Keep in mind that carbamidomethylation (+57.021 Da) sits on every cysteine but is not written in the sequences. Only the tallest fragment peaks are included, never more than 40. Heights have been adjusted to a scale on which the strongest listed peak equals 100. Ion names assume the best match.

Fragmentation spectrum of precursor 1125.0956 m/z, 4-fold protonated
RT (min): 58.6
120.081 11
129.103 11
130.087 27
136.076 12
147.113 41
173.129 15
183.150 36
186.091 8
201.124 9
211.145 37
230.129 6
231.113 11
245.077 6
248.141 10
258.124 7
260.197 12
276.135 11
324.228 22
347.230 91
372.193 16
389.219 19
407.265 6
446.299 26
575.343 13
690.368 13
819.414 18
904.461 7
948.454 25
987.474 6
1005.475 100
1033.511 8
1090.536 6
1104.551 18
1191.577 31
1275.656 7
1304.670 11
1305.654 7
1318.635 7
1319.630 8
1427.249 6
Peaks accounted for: 147.113 is y1 +K | 260.197 is y2 +I | 347.230 is y3 +S | 446.299 is y4 +V | 575.343 is y5 +E | 690.368 is y6 +D | 819.414 is y7 +E | 948.454 is y8 +E | 1005.475 is y9 +G | 1104.551 is y10 +V | 1191.577 is y11 +S | 1304.670 is y12 +L | 276.135 is b2 +QF | 389.219 is b3 +I | 129.103 is y1-H2O | 130.087 is y1-NH3 | 987.474 is y9-H2O | 258.124 is b2-H2O | 372.193 is b3-NH3 | 1275.656 is b11-NH3 | 248.141 is a2 | 173.129 is int. SL-CO | 183.150 is int. PI-CO | 201.124 is int. SL | 211.145 is int. PI | 245.077 is int. ED | 324.228 is int. PII | 120.081 is imm F | 136.076 is imm Y
Peptide candidates:
#1 QFIYSLDLAQLFIWVLREYNEVEPIILSVGEEDEVSIK: 0.90
Elemental formula: C210H322N46O63 | Precursor error: +2.8 ppm | Matched intensity: 89% | Bond coverage: 14 of 37 | Protein's organism: Homo sapiens | Precursor neutral mass: 4496.353 Da

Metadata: Organism: Homo sapiens. For digestion, trypsin was used. Note that fragmentation was by HCD.